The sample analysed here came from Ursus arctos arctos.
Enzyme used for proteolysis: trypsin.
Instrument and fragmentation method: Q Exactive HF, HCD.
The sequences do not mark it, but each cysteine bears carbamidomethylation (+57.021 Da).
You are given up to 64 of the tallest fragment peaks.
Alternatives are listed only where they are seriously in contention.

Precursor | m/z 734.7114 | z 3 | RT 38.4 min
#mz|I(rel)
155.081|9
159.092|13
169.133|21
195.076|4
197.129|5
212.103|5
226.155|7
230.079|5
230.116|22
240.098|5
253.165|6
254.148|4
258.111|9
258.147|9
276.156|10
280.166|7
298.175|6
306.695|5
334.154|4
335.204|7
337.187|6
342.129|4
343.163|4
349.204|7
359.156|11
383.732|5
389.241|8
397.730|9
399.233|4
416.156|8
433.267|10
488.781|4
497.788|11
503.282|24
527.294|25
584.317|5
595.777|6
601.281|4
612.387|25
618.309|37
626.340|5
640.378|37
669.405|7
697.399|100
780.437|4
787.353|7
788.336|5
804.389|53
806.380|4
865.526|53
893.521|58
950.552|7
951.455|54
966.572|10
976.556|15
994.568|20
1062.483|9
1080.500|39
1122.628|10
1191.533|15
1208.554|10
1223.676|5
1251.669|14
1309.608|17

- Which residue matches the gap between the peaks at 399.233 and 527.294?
  Gap: 128.061 | Match: glutamine (Q) | Residue mass: 128.059

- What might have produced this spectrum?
  LREQIGPVTQEFWDNLEK, firm, 99%

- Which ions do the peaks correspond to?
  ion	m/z
y2	276.156
y3	389.241
y4	503.282
y5	618.309
y6	804.389
y7	951.455
y8	1080.500
y9	1208.554
y10	1309.608
b3	399.233
b4	527.294
b5	640.378
b6	697.399
b6++	349.204
b7++	397.730
b8	893.521
b9	994.568
b9++	497.788
b10	1122.628
b11	1251.669
b11++	626.340
y2-H2O	258.147
y5-NH3	601.281
y8-H2O	1062.483
y9-NH3	1191.533
y9-H2O++	595.777
b2-NH3	253.165
b9-H2O	976.556
b9-H2O++	488.781
a5	612.387
a6	669.405
a8	865.526
a9	966.572
a11	1223.676
GP internal	155.081
PV-CO internal	169.133
PV internal	197.129
TQ-H2O internal	212.103
DN internal	230.079
TQ internal	230.116
EQ-H2O internal	240.098
GPV internal	254.148
EQ internal	258.111
PVT-H2O internal	280.166
PVT internal	298.175
FW internal	334.154
DNL internal	343.163
TQE internal	359.156
WDN internal	416.156
W immonium	159.092

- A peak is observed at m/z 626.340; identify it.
  m/z 626.340 is due to b11++, that is, the first 11 residues (LREQIGPVTQE), charge 2+.

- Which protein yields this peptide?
  Apolipoprotein A-I (APOA1, A0A452S0P0, Ursus americanus), residues 83 to 100; the same sequence is also encoded elsewhere (other genes: 1).

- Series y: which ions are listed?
  y2, y3, y4, y5, y6, y7, y8, y9 and y10.